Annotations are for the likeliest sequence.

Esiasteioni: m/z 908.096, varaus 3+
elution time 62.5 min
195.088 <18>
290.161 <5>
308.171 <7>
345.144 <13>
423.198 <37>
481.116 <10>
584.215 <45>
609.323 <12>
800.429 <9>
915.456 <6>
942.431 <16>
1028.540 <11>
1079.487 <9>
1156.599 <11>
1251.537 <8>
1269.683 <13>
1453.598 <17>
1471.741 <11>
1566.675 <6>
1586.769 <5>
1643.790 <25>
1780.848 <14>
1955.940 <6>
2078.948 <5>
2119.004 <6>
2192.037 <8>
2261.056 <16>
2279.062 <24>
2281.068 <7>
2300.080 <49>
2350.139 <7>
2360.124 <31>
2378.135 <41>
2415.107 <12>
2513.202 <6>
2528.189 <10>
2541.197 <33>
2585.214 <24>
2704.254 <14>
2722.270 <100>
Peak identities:
y2	345.14
y6	800.43
y7	915.46
y8	1028.54
y9	1156.60
y10	1269.68
y12	1471.74
y13	1586.77
y14	1643.79
y15	1780.85
y20	2300.08
y21	2415.11
y22	2528.19
y23	2585.21
b2	195.09
b3	308.17
b4	423.20
b9	942.43
b10	1079.49
b12	1251.54
b14	1453.60
b15	1566.68
b19	2078.95
b20	2192.04
b21	2279.06
b22	2378.14
b23	2541.20
b3-H2O	290.16
b21-H2O	2261.06
b22-H2O	2360.12
a22	2350.14
a23	2513.20
parent	2722.27
Putative IDs:
* HGIDPTGTYHGDSDLQLDRISVYY, confident, 99%
Modified residues: none | Theoretical neutral mass: 2721.2671 Da | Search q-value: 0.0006 | Measured neutral mass: 2721.266 Da

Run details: Species listed for the study: Homo sapiens and Human immunodeficiency virus 1. Conditions of this sample: strain: CD4.221-C*12:02; material: B lymphoblastoid cells; treatment: HIV-1 NL4-3 PolV472A infection; genotype: virus Pol V472A mutant; time: 3 days post infection; extract: HLA class I peptides (W6/32 immunoprecipitation); fraction: even fraction pool. The peptides went into the measurement without being digested by a protease. Instrument = Q Exactive HF.